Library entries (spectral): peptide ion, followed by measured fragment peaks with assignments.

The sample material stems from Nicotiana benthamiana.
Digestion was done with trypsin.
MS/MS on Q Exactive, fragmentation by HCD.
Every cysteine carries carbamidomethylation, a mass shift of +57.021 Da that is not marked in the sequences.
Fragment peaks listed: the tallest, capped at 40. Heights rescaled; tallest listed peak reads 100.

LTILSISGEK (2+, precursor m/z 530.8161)
154.158   11
160.120   10
169.134   14
171.112   12
175.119   18
187.144   95 a2
197.129   38 b2-H2O
201.124   15 internal-LS
207.066   14
215.139   60 b2
217.134   35
233.166   13
245.128   32
270.181   19
310.212   31 b3-H2O
318.181   24
333.179   24 y3
371.170   14
372.901   12
420.210   32 y4
477.221   12
484.249   25
506.928   12
533.292   15 y5
618.316   16
620.324   100 y6
703.398   27
733.420   78 y7
734.411   34
816.481   49
846.496   83 y8
847.486   26
947.539   49 y9
964.541   15
Chance of being right: 0.99

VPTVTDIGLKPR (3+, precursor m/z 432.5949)
157.097   17
171.113   18
173.128   41
175.119   40 y1
185.164   63
197.129   16 b2
199.108   14
201.123   28
213.160   23
215.139   12
216.123   17
229.118   14
231.097   20
246.156   100
272.171   19 y2
310.175   26
329.193   78
342.199   13
342.235   38 y6++
344.975   17
346.974   12
399.571   32 y11+++
415.035   18
423.260   14
450.268   23 y8++
499.802   22 y9++
506.275   13
514.252   14 internal-PTVTD
550.327   32 y10++
552.303   16
570.372   49 y5
581.276   18
651.371   69
683.456   16 y6
694.360   17
706.395   38
764.452   25
765.466   13
798.477   15 y7
899.529   42 y8
Chance of being right: 0.99